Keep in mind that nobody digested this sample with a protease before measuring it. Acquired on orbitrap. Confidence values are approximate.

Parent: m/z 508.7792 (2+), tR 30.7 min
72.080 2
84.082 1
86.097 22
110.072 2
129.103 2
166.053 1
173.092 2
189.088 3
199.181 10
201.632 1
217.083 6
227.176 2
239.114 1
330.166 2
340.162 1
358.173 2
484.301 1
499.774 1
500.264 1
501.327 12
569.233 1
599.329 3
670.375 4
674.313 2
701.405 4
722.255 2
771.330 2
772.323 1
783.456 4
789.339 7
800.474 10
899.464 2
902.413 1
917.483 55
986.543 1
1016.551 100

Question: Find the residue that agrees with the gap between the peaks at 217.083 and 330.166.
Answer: A residue mass of 113.084, that of leucine or isoleucine (L/I), matches the observed gap of 113.083.

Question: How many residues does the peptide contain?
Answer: The peptide has 9 residues.

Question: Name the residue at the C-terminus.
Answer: That is valine (V).

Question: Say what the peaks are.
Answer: 501.327 -> y4; 800.474 -> y7; 217.083 -> b2; 330.166 -> b3; 899.464 -> b8; 484.301 -> y4-NH3; 599.329 -> y5-NH3; 783.456 -> y7-NH3; 189.088 -> a2; 499.774 -> p-H2O^2+; 500.264 -> p-NH3^2+; 1016.551 -> p; 72.080 -> V immonium; 86.097 -> L/I immonium

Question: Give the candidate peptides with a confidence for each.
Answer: SELADARRV 99%

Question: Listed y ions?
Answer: y4 and y7.